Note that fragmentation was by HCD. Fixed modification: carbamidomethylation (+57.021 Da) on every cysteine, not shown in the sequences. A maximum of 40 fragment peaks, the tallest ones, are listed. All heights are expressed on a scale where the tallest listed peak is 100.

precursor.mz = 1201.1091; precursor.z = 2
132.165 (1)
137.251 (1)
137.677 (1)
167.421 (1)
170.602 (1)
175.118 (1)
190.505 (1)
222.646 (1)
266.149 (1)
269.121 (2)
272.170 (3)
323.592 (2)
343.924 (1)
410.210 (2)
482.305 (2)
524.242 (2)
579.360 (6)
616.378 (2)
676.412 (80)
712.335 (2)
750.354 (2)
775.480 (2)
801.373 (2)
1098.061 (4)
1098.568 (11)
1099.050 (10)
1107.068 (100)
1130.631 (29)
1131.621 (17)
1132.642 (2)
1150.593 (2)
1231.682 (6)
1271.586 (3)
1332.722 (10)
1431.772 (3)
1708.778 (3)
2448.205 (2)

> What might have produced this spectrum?
TSPPAGSNGNSVTTPGNSVPPPLPR [almost certain, 99%]

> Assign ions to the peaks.
1107.068 y23++, 676.412 y6, 1130.631 y11, 1098.568 y23-NH3++, 1332.722 y13, 579.360 y5, 1231.682 y12, 1098.061 y23-H2O++, 272.170 y2, 1271.586 b14, 1708.778 b19-NH3, 1431.772 y14, 1150.593 y24++, 482.305 y4, 524.242 int. PPAGSN, 775.480 y7, 712.335 b8, 266.149 int. PPA, 175.118 y1